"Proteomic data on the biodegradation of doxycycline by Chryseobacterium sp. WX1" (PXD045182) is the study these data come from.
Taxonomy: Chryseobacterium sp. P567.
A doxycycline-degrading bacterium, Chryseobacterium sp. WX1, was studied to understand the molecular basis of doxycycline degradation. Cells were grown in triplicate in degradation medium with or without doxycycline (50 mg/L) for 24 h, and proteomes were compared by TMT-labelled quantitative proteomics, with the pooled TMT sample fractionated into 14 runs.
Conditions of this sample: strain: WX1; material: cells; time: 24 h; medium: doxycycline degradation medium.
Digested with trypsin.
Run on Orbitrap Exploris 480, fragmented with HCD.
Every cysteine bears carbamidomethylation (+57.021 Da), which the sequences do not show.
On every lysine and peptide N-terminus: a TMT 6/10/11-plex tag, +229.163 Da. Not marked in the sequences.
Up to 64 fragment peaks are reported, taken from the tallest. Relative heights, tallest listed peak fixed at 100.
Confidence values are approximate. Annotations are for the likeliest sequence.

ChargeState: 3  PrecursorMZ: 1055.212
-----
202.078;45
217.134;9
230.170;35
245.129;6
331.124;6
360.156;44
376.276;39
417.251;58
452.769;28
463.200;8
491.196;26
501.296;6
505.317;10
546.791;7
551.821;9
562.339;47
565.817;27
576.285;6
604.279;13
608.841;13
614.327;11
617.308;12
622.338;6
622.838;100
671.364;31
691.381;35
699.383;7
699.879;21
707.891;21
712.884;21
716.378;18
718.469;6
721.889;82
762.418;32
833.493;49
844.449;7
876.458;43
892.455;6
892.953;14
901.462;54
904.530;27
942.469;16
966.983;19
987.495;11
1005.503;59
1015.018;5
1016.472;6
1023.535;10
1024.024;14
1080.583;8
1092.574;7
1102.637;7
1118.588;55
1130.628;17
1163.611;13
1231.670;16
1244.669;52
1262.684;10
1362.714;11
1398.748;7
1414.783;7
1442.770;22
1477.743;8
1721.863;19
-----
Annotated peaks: y1 +K = 376.276 | y2 +E = 505.317 | y3 +G = 562.339 | y4 +E = 691.381 | y5 +A = 762.418 | y6 +N = 876.458 | y7 +E = 1005.503 | y8 +I = 1118.588 | y9 +I = 1231.670 | y10 +M = 1362.714 | y11 +D = 1477.743 | y13 +PF = 1721.863 | b2 +MK = 718.469 | b3 +D = 833.493 | b3++ = 417.251 | b4 +A = 904.530 | b4++ = 452.769 | b5++ +P = 501.296 | b6 +E = 1130.628 | b6++ = 565.817 | b7 +N = 1244.669 | b7++ = 622.838 | b8++ +P = 671.364 | b9 +T = 1442.770 | b9++ = 721.889 | b12++ +PFD = 901.462 | b13++ +M = 966.983 | y7-H2O = 987.495 | b7-NH3++ = 614.327 | b9-H2O++ = 712.884 | b12-H2O++ = 892.455 | b12-NH3++ = 892.953 | b14-NH3++ = 1015.018 | a6 = 1102.637 | a9 = 1414.783 | int. PF-CO = 217.134 | int. PF = 245.129 | int. PFD = 360.156 | int. PFDM = 491.196 | int. PFDMI = 604.279 | cleaved tag = 230.170
Putative peptide: MKDAPENPTPFDMIIENAEGEK [almost certain]
Modified residues: only the fixed ones; Molecular formula: C130[13C]12H226N29[15N]3O44S2; Monoisotopic mass: 3162.6186 Da; Intensity explained: 81%; Measured neutral mass: 3162.614 Da; Residues whose order the peaks leave open: M1-K2, P10-F11